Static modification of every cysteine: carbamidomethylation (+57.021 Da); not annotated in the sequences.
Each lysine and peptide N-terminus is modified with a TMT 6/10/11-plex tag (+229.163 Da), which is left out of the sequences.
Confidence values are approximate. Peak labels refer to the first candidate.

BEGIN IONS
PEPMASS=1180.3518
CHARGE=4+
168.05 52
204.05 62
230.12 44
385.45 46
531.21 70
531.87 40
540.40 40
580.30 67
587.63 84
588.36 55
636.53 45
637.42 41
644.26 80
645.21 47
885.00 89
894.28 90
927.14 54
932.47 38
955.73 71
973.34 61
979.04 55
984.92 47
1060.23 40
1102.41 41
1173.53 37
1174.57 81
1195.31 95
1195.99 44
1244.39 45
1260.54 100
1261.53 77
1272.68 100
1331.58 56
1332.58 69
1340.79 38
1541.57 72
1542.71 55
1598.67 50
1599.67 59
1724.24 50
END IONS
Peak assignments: -
Rank 1: none found

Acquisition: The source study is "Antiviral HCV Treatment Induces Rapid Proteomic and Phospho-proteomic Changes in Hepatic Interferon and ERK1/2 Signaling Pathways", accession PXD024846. organism=Homo sapiens. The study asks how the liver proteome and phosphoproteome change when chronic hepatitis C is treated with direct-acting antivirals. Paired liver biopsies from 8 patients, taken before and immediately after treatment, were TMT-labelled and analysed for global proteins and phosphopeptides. Sample conditions: material: liver biopsy; clinical group: chronic hepatitis C virus infection; treatment: before and after direct-acting antiviral therapy mixed in TMT plex. Acquired on Orbitrap Fusion. Fragment tolerance: 0.5 m/z.